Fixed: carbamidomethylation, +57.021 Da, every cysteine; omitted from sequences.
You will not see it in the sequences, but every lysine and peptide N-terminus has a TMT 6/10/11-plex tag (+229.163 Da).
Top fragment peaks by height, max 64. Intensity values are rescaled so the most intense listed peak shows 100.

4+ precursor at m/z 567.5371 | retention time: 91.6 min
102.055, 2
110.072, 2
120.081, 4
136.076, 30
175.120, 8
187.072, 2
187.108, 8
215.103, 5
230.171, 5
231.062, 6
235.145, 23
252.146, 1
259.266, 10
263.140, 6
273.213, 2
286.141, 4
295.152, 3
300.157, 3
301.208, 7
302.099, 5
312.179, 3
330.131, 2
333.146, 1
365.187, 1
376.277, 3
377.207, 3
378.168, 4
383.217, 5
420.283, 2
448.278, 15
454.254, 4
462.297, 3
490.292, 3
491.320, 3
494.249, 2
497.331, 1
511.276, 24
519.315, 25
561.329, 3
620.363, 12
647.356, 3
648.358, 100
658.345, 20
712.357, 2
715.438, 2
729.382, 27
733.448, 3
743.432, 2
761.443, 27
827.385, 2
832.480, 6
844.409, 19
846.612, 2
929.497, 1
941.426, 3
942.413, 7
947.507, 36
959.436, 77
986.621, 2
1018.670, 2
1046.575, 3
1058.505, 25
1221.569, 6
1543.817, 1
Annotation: 175.12 -> y_1 +R, 312.18 -> y_2 +H, 383.22 -> y_3 +A, 454.25 -> y_4 +A, 511.28 -> y_5 +G, 658.35 -> y_6 +F, 729.38 -> y_7 +A, 844.41 -> y_8 +D, 959.44 -> y_9 +N[Deamidated], 1058.51 -> y_10 +V, 1221.57 -> y_11 +Y, 301.21 -> b_1 +A, 448.28 -> b_2 +F, 519.32 -> b_3 +A, 648.36 -> b_4 +E, 761.44 -> b_5 +L, 832.48 -> b_6 +A, 947.51 -> b_7 +D, 1046.58 -> b_8 +V, 295.15 -> y_2-NH3, 494.25 -> y_5-NH3, 712.36 -> y_7-NH3, 827.39 -> y_8-NH3, 941.43 -> y_9-H2O, 942.41 -> y_9-NH3, 743.43 -> b_5-H2O, 929.50 -> b_7-H2O, 273.21 -> a_1, 420.28 -> a_2, 491.32 -> a_3, 620.36 -> a_4, 733.45 -> a_5, 187.07 -> internal AD, 187.11 -> internal DV-CO, 215.10 -> internal DV, 231.06 -> internal N[Deamidated]D, 235.15 -> internal VY-CO, 263.14 -> internal VY, 286.14 -> internal ADV, 300.16 -> internal LAD, 302.10 -> internal N[Deamidated]DA, 330.13 -> internal VN[Deamidated]D, 378.17 -> internal DVY, 102.06 -> imm. E, 110.07 -> imm. H, 120.08 -> imm. F, 136.08 -> imm. Y, 230.17 -> tag ion
ID: AFAELADVYVN[Deamidated]DAFGAAHR (99%)
PTMs: deamidation on N11
Error: -1.3 ppm
Matched intensity: 93%
Protein: Phosphoglycerate kinase (pgk, P40924)
Organism: Bacillus subtilis
Measured neutral mass: 2266.119 Da
Order not fixed by the main ion series: none

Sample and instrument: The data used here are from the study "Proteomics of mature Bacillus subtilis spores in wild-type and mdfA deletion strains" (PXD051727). Sample: Bacillus subtilis PY79. Recorded for this sample: strain: PY79; material: mature spores; extract: high pH reversed-phase peptide fraction; fraction: 3. The protease here was trypsin. Analysis was carried out on Orbitrap Fusion.